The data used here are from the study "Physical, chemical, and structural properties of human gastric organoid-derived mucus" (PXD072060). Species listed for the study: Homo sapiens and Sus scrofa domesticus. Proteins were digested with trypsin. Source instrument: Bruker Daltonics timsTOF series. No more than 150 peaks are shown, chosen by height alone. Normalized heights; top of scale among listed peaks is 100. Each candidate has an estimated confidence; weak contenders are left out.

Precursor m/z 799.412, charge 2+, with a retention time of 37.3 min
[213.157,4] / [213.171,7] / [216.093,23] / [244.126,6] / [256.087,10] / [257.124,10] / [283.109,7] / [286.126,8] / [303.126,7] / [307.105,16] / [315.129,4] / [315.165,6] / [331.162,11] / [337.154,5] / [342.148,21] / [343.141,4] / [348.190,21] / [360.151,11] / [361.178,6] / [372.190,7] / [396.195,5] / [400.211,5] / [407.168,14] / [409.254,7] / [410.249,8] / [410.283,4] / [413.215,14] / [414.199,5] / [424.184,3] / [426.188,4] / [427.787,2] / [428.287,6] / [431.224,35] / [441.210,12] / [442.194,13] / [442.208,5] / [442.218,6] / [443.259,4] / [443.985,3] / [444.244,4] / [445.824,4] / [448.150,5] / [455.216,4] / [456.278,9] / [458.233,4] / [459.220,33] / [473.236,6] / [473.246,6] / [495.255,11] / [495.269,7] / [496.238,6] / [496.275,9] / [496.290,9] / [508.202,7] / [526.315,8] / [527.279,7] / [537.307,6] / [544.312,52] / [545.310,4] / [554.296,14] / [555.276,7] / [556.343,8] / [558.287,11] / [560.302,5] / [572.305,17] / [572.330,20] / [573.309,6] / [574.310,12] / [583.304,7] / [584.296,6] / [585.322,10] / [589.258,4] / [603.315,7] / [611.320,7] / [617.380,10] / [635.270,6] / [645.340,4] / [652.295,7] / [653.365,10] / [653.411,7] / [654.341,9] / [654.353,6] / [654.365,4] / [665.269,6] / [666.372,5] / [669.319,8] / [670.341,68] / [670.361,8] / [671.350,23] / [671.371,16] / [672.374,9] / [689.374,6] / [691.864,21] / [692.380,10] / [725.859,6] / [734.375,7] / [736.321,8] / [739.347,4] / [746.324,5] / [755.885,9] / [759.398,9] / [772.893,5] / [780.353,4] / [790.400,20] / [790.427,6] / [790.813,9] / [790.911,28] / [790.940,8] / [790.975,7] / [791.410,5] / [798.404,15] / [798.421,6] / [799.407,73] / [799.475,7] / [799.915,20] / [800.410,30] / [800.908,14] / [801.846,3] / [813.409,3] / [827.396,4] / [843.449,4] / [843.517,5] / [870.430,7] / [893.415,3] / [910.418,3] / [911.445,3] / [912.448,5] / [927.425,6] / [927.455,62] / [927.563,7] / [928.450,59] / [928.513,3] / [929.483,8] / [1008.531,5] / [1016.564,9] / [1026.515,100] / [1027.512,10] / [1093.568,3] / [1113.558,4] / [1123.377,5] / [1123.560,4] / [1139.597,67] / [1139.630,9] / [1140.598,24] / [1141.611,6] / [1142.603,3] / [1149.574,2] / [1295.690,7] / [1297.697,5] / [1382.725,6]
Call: SQSGVLVEQSSSYVK
Assignment confidence: 0.99
Modified residues: none
Formula: C68H112N18O26
Theoretical neutral mass: 1596.7995 Da
Measured neutral mass: 1596.809 Da
Residues the ladder does not order: E8-Q9, S12-K15
Assigned peaks: 303.126 (b3), 360.151 (b4), 372.190 (internal-QSGV), 431.224 (a5), 441.210 (b5-H2O), 442.194 (b5-NH3), 455.216 (y8-H2O 2+), 459.220 (b5), 496.275 (y4), 544.312 (a6), 545.310 (a6 iso1), 554.296 (b6-H2O), 555.276 (b6-NH3), 572.305 (b6), 573.309 (b6 iso1), 583.304 (y5), 611.320 (y11-NH3 2+), 653.365 (b7-H2O), 654.341 (b7-NH3), 670.341 (y6), 671.350 (y6 iso1), 671.371 (b7), 672.374 (b7 iso1), 691.864 (y13 2+), 755.885 (y14 2+), 790.400 (parent-H2O 2+), 799.407 (parent 2+), 799.915 (parent 2+ iso1), 800.410 (parent 2+ iso2), 800.908 (parent 2+ iso3), 910.418 (y8-NH3), 911.445 (b9-NH3), 927.455 (y8), 1026.515 (y9), 1027.512 (y9 iso1), 1139.597 (y10), 1140.598 (y10 iso1), 1141.611 (y10 iso2), 1295.690 (y12), 1382.725 (y13)